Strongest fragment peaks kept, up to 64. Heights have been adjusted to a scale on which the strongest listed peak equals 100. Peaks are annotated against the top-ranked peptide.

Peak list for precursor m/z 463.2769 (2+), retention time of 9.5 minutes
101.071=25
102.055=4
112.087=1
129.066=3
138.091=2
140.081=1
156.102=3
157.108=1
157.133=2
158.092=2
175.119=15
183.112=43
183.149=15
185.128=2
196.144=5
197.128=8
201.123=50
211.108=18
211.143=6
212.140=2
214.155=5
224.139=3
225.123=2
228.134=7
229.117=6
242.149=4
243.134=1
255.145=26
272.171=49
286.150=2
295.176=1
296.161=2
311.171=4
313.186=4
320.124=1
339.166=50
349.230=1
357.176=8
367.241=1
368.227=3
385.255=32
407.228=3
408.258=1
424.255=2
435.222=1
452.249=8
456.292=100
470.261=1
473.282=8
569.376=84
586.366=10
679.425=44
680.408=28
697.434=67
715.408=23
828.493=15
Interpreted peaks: 175.12 y1, 272.17 y2, 385.26 y3, 456.29 y4, 569.38 y5, 697.43 y6, 229.12 b2, 357.18 b3, 470.26 b4, 157.11 y1-H2O, 158.09 y1-NH3, 255.15 y2-NH3, 368.23 y3-NH3, 680.41 y6-NH3, 211.11 b2-H2O, 339.17 b3-H2O, 452.25 b4-H2O, 102.06 a1, 201.12 a2, 157.13 int LA-CO, 183.15 int LP-CO, 185.13 int LA, 211.14 int LP, 214.16 int QL-CO, 228.13 int VQ, 242.15 int QL, 313.19 int QLA, 101.07 imm(Q), 112.09 imm(R-NH3)
Sequences that fit: {"EVQLALPR": "99%"}
PTMs: none; Formula: C41H72N12O12; Calculated mass: 924.5393 Da; Precursor mass error: -0.0 ppm; Matched intensity: 76%; Bond coverage: 6 of 7; Measured neutral mass: 924.539 Da

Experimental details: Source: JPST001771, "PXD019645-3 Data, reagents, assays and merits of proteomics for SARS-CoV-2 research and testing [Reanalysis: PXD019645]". Sample details: material: cells. Digestion protease: trypsin. Instrument used: Orbitrap Fusion Lumos.